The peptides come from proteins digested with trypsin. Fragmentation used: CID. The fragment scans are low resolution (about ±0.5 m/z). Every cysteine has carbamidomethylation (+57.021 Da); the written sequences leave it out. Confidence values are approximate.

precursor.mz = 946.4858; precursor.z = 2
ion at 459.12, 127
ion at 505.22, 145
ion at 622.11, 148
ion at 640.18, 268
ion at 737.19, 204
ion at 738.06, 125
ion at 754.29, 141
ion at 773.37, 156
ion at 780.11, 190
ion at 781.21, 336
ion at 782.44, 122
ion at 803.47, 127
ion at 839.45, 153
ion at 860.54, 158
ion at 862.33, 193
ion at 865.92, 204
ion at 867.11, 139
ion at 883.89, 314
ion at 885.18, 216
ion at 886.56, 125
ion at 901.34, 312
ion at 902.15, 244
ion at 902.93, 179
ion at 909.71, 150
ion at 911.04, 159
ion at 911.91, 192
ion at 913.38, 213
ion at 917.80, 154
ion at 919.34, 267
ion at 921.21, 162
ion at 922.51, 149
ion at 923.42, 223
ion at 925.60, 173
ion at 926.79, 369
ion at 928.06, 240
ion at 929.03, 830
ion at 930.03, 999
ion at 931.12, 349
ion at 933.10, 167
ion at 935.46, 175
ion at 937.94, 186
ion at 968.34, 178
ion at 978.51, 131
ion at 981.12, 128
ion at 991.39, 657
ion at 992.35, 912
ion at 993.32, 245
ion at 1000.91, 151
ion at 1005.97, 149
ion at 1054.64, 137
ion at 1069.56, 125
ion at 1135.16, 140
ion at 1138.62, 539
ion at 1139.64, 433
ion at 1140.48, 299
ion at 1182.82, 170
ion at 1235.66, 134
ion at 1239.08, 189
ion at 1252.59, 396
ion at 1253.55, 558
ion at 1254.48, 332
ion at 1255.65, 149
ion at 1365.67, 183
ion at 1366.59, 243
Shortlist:
#1 YSEFINFPIYLWATK (0.90)
Mods: none
Formula: C95H130N18O23
Mass error: +0.8 ppm
Intensity explained: 24%
Marked peaks:
- 505.22: y4
- 622.11: b5-H2O
- 640.18: b5
- 737.19: b6-NH3
- 738.06: b6-NH3+i
- 754.29: b6
- 781.21: y6
- 901.34: b7
- 991.39: y8
- 1138.62: y9
- 1139.64: y9+i
- 1252.59: y10
- 1365.67: y11